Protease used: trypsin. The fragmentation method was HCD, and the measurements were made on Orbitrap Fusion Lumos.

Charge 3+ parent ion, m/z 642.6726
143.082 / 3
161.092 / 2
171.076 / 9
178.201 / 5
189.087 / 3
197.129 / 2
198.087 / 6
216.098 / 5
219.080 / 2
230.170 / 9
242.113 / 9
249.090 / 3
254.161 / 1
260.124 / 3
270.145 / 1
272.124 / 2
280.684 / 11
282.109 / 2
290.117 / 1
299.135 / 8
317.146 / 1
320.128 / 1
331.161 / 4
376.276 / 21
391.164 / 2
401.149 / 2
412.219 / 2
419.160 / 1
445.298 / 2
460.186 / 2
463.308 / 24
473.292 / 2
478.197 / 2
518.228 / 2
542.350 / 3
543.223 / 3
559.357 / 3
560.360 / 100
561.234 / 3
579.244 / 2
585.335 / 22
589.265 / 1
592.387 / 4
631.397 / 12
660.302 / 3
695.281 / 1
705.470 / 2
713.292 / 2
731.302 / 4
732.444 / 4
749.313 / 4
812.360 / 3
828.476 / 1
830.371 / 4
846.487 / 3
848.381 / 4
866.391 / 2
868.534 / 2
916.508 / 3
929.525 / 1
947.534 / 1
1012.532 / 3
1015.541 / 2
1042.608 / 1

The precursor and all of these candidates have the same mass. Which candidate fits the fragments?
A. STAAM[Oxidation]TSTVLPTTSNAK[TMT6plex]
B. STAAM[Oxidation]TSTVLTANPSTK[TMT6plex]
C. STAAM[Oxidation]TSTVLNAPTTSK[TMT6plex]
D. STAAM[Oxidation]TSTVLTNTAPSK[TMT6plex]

Answer: D
Totals of matched b and y ions: 8 for A, 9 for B, 9 for C and 14 for D.

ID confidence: confident, 99%
Fragment ions: 560.360 (y3), 463.308 (y2), 376.276 (y1), 631.397 (y4), 280.684 (y3++), 242.113 (b3-H2O), 230.170 (whole tag), 171.076 (b2-H2O), 299.135 (internal TNT-H2O), 198.087 (internal TN-H2O), 216.098 (internal TN), 848.381 (b9-H2O), 749.313 (b8-H2O), 732.444 (y5), 331.161 (b4), 260.124 (b3), 143.082 (internal AA), 189.087 (b2), 561.234 (b6-H2O), 846.487 (y6), 542.350 (y3-H2O), 249.090 (internal M[Oxidation]T), 161.092 (a2), 478.197 (b5), 579.244 (b6), 460.186 (b5-H2O), 866.391 (b9), 219.080 (internal AM[Oxidation]), 391.164 (internal TAAM[Oxidation]), 445.298 (y2-H2O), 947.534 (y7), 320.128 (internal AM[Oxidation]T), 270.145 (internal TAP), 317.146 (internal TNT), 1042.608 (y8-H2O), 828.476 (y6-H2O), 290.117 (internal AAM[Oxidation]), 929.525 (y7-H2O)